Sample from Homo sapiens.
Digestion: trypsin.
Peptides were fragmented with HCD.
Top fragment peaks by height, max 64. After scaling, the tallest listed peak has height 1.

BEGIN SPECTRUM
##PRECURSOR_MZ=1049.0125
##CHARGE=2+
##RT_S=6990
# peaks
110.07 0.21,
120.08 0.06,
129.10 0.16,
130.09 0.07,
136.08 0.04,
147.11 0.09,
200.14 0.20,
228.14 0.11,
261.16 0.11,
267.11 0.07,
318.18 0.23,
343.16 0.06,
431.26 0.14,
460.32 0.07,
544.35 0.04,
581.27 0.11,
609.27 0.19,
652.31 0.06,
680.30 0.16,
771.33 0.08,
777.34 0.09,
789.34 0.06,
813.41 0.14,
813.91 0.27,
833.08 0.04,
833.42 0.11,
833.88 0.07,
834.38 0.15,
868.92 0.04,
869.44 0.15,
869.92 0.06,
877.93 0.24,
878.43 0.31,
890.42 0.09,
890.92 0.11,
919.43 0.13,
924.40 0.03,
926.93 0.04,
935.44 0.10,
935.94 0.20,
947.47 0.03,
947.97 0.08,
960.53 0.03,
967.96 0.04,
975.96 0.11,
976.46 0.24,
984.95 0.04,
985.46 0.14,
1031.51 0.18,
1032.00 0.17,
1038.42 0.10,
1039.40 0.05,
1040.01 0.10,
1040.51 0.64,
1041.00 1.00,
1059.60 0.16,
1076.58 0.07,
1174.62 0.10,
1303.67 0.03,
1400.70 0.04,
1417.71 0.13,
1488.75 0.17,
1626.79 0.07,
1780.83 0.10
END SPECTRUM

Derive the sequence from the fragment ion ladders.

Taking the precursor at m/z 1049.0125 with its charge of 2+, we get a neutral mass of 2096.010 Da.

y series, C-terminal residue first, counted from water plus a proton (19.018):
y1 147.11: +128.09 = K
y2 261.16: +114.05 = N
y3 318.18: +57.02 = G
y4 431.26: +113.08 = L/I
y5 544.35: +113.09 = L/I
y? 960.53: +416.18 = a stretch of undetermined residues
y? 1059.60: +99.07 = V
y? 1174.62: +115.02 = D
y? 1303.67: +129.05 = E
y? 1417.71: +114.04 = N
y? 1488.75: +71.04 = A
MH+ - last y ion: 608.27 = a stretch of undetermined residues

For the b series, read from the N-terminus and start from a proton (1.007):
b2 228.14: +227.13 = a mass that would fit A + R, or L/I + N, or Q + V
b3 343.16: +115.02 = D
b5 609.27: +266.11 = a mass that would fit E + H
b6 680.30: +71.03 = A
b? 1038.42: +358.12 = a stretch of undetermined residues

Result: (227.13 Da)D(266.11 Da)ANEDV(416.18 Da)LLGNK, incomplete where a mass is shown. Mass does not tell L from I, so L stands for either.

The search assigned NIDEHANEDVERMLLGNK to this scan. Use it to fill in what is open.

227.13: NI, 227.127 by calculation
266.11: EH, 266.102 by calculation
416.18: ERM, 416.184 by calculation
The peptide's calculated mass is 2095.996 Da.

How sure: 0.99
Labelled peaks: 110.07 H immonium; 129.10 y1-H2O; 130.09 y1-NH3; 147.11 y1; 200.14 a2; 228.14 b2; 261.16 y2; 267.11 EH internal; 318.18 y3; 343.16 b3; 431.26 y4; 544.35 y5; 581.27 a5; 609.27 b5; 652.31 a6; 680.30 b6; 777.34 b13^2+; 813.41 y14^2+; 813.91 y14^2+ iso1; 833.88 b14^2+; 868.92 y15-H2O^2+; 877.93 y15^2+; 878.43 y15^2+ iso1; 890.42 b15^2+; 890.92 b15^2+ iso1; 926.93 y16-NH3^2+; 935.44 y16^2+; 935.94 y16^2+ iso1; 960.53 y8; 975.96 b17^2+; 976.46 b17^2+ iso1; 1038.42 b9; 1040.01 precursor-H2O^2+; 1040.51 precursor-NH3^2+; 1041.00 precursor-NH3^2+ iso1; 1059.60 y9; 1174.62 y10; 1303.67 y11; 1400.70 y12-NH3; 1417.71 y12; 1488.75 y13